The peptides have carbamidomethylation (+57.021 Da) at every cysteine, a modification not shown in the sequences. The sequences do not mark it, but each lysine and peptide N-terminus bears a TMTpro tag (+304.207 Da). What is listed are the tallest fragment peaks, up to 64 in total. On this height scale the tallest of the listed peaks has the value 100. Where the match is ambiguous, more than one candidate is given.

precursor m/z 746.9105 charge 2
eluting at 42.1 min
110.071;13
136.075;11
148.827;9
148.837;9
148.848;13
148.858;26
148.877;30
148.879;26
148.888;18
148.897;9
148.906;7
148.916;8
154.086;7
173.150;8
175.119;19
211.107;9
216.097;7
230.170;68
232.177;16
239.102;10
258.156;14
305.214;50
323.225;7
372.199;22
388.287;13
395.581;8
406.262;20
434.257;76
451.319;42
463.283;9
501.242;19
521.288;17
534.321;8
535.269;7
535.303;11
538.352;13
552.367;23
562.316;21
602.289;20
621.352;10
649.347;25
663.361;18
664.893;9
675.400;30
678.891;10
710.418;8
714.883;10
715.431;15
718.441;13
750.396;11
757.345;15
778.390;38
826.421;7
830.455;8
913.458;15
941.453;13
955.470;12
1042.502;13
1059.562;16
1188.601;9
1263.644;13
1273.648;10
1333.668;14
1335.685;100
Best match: ESQEYTK
Assignment confidence: confident
Mods: only the fixed ones
Error: -0.1 ppm
Bonds covered: 6 of 6
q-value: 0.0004
Protein match: Phosphorylated adapter RNA export protein (Phax, Q9JJT9)
Position in protein: 154-160
Protein's organism: Mus musculus
Observed mass: 1491.806 Da
Residues whose order the peaks leave open: none
Identified fragments: {"imm. Y": 136.075, "intact tag": 305.214, "a1+": 406.262, "b1+": 434.257, "y1+": 451.319, "b2+": 521.288, "y2+": 552.367, "a3+": 621.352, "b3+": 649.347, "y3+": 715.431, "a4+": 750.396, "b4+": 778.390, "a5+": 913.458, "b5+": 941.453, "b6+": 1042.502, "y6+": 1059.562}

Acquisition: The origin of the sample is Mus musculus. Recorded for this sample: material: chondrocytes; extract: total protein (unenriched); fraction: 07. Proteolysis was carried out with trypsin. Instrument = Orbitrap Fusion Lumos.